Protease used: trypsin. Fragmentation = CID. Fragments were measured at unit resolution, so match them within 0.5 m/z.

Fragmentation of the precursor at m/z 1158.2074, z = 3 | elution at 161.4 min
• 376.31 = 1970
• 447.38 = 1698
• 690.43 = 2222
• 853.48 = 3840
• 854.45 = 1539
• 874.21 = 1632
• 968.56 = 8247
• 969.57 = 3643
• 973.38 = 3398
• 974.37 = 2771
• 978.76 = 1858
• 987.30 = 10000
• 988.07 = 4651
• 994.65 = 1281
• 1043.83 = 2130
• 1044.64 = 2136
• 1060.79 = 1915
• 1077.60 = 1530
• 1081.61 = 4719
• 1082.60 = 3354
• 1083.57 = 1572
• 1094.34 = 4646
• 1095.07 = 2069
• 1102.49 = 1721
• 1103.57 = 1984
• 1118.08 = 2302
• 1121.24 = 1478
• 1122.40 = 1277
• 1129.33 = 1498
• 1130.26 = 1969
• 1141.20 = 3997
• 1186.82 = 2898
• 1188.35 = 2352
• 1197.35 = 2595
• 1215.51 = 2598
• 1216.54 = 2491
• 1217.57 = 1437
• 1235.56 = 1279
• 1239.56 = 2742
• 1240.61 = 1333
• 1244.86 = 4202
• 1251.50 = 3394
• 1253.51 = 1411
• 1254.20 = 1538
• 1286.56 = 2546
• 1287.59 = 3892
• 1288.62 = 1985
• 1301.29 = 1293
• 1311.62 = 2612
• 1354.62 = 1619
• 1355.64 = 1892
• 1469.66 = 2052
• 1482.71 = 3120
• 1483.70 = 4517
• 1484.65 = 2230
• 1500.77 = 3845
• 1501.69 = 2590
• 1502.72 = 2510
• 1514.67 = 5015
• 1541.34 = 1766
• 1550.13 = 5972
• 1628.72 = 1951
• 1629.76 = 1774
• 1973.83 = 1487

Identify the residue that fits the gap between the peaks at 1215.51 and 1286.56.
The peaks are 71.05 apart, matching alanine (A) with residue mass 71.04.

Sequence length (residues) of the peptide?
Number of residues: 28.

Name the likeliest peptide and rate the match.
C[Carbamidomethyl]HQYDGLVELATIC[Carbamidomethyl]ALC[Carbamidomethyl]NDSALDYNEAK[TMT6plex], 99%

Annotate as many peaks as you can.
ion	m/z
y1	376.31
y2	447.38
y4	690.43
y5	853.48
y5 isotope	854.45
b7	874.21
y6	968.56
y6 isotope	969.57
b8	973.38
y15++	987.30
y16++	1043.83
y7	1081.61
y7 isotope	1082.60
y17++	1094.34
b9	1102.49
b10	1215.51
b10 isotope	1216.54
y9	1239.56
y9 isotope	1240.61
b22++	1253.51
b11	1286.56
y10	1354.62
b13-H2O	1482.71
b13-NH3	1483.70
b13-NH3 isotope	1484.65
b13	1500.77
b13 isotope	1501.69
y12	1628.72
y12 isotope	1629.76

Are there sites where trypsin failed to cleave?
None were missed.

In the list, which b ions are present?
b7, b8, b9, b10, b11, b13 and b22.

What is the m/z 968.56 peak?
The signal at m/z 968.56 corresponds to y6, namely the last 6 residues (DYNEAK), charge 1+.

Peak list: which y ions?
y1, y2, y4, y5, y6, y7, y9, y10, y12, y15, y16 and y17.